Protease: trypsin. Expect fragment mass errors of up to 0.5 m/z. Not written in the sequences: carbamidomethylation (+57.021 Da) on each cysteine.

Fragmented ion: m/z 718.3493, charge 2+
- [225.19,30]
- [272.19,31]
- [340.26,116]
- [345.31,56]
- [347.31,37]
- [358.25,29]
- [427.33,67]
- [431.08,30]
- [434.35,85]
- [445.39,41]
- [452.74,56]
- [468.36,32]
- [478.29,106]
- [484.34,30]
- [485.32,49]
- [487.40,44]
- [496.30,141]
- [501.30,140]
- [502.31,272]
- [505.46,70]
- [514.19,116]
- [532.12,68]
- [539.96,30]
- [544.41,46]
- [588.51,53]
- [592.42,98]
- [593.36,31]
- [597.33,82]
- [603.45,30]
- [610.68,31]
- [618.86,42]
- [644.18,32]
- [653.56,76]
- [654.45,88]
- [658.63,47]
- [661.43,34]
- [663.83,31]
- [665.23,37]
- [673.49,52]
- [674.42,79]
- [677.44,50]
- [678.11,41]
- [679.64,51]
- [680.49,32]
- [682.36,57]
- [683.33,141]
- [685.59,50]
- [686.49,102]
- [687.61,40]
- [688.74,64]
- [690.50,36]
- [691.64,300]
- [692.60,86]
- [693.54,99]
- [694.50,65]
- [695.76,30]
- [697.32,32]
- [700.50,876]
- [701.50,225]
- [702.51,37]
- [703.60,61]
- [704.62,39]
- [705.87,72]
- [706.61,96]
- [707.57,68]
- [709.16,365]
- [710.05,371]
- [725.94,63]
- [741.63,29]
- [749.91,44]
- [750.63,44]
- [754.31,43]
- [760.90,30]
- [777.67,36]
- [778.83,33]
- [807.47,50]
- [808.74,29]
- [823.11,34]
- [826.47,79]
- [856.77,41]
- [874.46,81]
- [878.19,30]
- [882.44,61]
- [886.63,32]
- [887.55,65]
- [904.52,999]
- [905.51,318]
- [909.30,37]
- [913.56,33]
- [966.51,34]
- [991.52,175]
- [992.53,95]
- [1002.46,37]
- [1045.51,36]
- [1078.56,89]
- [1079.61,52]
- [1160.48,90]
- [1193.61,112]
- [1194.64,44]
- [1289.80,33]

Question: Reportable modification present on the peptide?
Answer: No reportable modification.

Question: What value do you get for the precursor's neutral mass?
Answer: By the relation M = (m/z − 1.00728) × 2, M is 1434.684 Da.

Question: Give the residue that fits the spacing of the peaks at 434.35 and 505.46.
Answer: Difference 71.11, in line with alanine (A) (residue mass 71.04).

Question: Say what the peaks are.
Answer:
ion	m/z
y3 +LSK	347.31
y4 +S	434.35
y5 +A	505.46
y6 +S	592.42
y7 +T	693.54
y8 +N	807.47
y9 +P	904.52
y10 +S	991.52
y10 2+	496.30
y11 +S	1078.56
y12 +D	1193.61
y12 2+	597.33
b3 +ELD	358.25
b10	1002.46
y9-NH3	887.55
b2-H2O	225.19
b3-H2O	340.26
b5-H2O	514.19
b8-H2O	826.47
p-H2O 2+	709.16
y6 13C	593.36
y9 13C	905.51
y10 13C	992.53
y11 13C	1079.61
y12 13C	1194.64

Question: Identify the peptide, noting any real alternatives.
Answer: ELDSSPNTSASLSK
Estimated probability: 99%

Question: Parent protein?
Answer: Myosin light chain kinase, smooth muscle (A0A8W8L3G8), residues 1056 to 1069 (shared; other genes: 3).

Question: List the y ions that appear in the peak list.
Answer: y3, y4, y5, y6, y7, y8, y9, y10, y11 and y12.

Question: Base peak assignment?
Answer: The peak at m/z 904.52 comes from y9, that is, the last 9 residues (PNTSASLSK), charge 1+.